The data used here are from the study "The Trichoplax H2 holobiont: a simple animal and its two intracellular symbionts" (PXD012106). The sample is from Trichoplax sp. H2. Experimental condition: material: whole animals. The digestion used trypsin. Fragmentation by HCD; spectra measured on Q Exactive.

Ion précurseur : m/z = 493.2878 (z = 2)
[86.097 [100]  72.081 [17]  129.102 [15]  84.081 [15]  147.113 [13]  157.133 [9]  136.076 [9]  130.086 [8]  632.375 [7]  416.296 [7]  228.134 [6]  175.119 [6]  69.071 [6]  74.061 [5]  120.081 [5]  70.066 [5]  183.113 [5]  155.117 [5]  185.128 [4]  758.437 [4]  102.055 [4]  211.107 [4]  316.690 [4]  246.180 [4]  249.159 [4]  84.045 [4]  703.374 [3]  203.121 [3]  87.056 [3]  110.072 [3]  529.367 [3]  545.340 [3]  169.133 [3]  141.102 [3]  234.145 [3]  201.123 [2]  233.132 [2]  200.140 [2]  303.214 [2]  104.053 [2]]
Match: INNDIAVVK
Match probability: 0.80
Competing matches: LNNDIAVVK (0.20)
Leucine and isoleucine cannot be told apart here.
Measured neutral mass: 984.561 Da
Peak identities, assuming the first: imm. V = 72.081 | imm. K-NH3 = 84.081 | imm. L/I = 86.097 | imm. N = 87.056 | y1-H2O = 129.102 | y1-NH3 = 130.086 | y1 = 147.113 | int(IA-CO) = 157.133 | int(IA) = 185.128 | a2 = 200.140 | b2-NH3 = 211.107 | b2 = 228.134 | y2 = 246.180 | y5 = 529.367 | y7 = 758.437